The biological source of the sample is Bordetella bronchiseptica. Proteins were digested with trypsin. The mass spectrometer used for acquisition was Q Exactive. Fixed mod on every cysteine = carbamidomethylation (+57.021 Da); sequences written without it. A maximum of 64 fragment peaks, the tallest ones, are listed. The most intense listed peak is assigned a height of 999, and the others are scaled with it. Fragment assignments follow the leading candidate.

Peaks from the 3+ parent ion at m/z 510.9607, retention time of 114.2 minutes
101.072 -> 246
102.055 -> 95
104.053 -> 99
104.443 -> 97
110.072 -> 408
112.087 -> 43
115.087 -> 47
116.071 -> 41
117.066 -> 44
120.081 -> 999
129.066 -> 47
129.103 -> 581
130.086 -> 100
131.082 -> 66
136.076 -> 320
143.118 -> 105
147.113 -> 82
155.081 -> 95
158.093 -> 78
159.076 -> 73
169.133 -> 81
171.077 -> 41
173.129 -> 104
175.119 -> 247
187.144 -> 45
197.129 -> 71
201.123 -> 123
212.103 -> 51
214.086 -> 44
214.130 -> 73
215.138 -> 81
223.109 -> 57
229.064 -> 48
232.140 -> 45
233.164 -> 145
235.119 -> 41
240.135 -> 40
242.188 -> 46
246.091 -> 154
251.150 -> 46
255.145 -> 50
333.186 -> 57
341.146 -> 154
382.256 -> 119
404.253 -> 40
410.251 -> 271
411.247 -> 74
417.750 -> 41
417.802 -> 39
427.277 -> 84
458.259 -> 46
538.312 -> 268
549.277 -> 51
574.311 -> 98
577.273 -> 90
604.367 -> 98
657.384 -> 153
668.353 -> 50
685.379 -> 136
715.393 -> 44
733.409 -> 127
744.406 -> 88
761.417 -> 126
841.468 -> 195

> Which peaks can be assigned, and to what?
y1+ +K 147.113 | y3+ +KE 404.253 | y5+ +SL 604.367 | y6+ +E 733.409 | b2+ +RG 214.130 | b4+ +PV 410.251 | b5+ +Q 538.312 | b6+ +F 685.379 | y1-H2O+ 129.103 | y1-NH3+ 130.086 | y6-H2O+ 715.393 | b6-NH3+ 668.353 | a4+ 382.256 | a6+ 657.384 | int ESLK 458.259 | imm. Q 101.072 | imm. E 102.055 | imm. R-NH3 112.087 | imm. F 120.081

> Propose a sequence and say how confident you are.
{"RGPVQFIESLKEK": "very high, 99%"}

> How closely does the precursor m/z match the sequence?
m/z calculated: 510.9595. Resulting error: +2.4 ppm.

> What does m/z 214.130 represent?
The peak at m/z 214.130 is b2+: the first 2 residues (RG), charge 1+.